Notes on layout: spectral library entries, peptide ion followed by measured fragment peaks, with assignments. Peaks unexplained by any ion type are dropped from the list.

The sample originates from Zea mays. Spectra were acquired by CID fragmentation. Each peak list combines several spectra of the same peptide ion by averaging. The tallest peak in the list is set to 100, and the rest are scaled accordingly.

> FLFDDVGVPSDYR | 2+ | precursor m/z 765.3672
793.371 (rel. int. 100) (y7) / 637.284 (rel. int. 76) (y5) / 893.437 (rel. int. 21) (b8) /
1269.557 (rel. int. 20) (y11) / 892.437 (rel. int. 20) (y8) / 737.343 (rel. int. 20) (b6) /
1007.471 (rel. int. 17) (y9) / 1122.491 (rel. int. 17) (y10) / 620.263 (rel. int. 14) (b5-H2O) /
736.357 (rel. int. 11) (y6) / 378.129 (rel. int. 9) (internal-FDD) / 635.284 (rel. int. 8) (y11 2+) /
338.178 (rel. int. 8) (y2) / 408.219 (rel. int. 8) (b3) / 523.248 (rel. int. 7) (b4) /
709.350 (rel. int. 7) (a6) / 477.187 (rel. int. 6) (internal-FDDV) / 387.146 (rel. int. 6) (internal-DDVG) /
233.162 (rel. int. 5) (a2)
Certainty: 0.99

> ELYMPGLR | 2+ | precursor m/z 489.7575
442.268 (rel. int. 100) (y4) / 736.371 (rel. int. 62) (y6) / 573.310 (rel. int. 43) (y5) /
345.219 (rel. int. 8) (y3) / 243.125 (rel. int. 7) (b2) / 556.282 (rel. int. 7) (y5-NH3) /
328.194 (rel. int. 5) (y3-NH3) / 849.453 (rel. int. 5) (y7) / 406.186 (rel. int. 3) (b3)
Certainty: 0.99

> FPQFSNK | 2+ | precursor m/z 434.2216
720.357 (rel. int. 100) (y6) / 623.305 (rel. int. 91) (y5) / 495.246 (rel. int. 55) (y4) /
606.279 (rel. int. 52) (y5-NH3) / 348.182 (rel. int. 37) (y3) / 360.682 (rel. int. 34) (y6 2+) /
361.180 (rel. int. 24) (y6 2+ isotope) / 373.183 (rel. int. 22) (b3) / 460.206 (rel. int. 13) (internal-PQFS)
Certainty: 0.98